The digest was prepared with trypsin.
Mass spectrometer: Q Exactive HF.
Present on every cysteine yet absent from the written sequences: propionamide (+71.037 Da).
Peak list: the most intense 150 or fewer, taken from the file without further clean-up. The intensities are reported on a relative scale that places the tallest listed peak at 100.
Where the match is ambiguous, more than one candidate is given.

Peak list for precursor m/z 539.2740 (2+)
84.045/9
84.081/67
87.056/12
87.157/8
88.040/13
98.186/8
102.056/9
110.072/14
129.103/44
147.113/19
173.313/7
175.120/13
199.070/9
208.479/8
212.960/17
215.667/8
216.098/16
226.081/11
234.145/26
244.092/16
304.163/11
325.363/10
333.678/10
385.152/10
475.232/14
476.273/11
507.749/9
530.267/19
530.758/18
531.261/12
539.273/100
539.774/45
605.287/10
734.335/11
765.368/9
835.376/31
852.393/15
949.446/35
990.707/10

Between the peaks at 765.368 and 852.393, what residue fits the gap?
Between the peaks lies a gap of 87.025, matching serine (S), for which the residue mass is 87.032.

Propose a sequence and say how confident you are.
KPSSSDLESK
How sure: 99%

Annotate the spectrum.
84.045 imm. E-H2O | 84.081 imm. K-NH3 | 88.040 imm. D | 102.056 imm. E | 129.103 y1-H2O | 147.113 y1 | 234.145 y2 | 475.232 y9²⁺ | 476.273 y4 | 530.267 precursor-H2O²⁺ | 530.758 precursor-NH3²⁺ | 531.261 precursor-NH3²⁺ iso1 | 539.273 precursor²⁺ | 539.774 precursor²⁺ iso1 | 765.368 y7 | 835.376 y8-NH3 | 852.393 y8 | 949.446 y9

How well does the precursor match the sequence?
The calculated m/z comes out at 539.2748, for an error of -1.4 ppm.

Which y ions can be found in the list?
y1, y2, y4, y7, y8 and y9.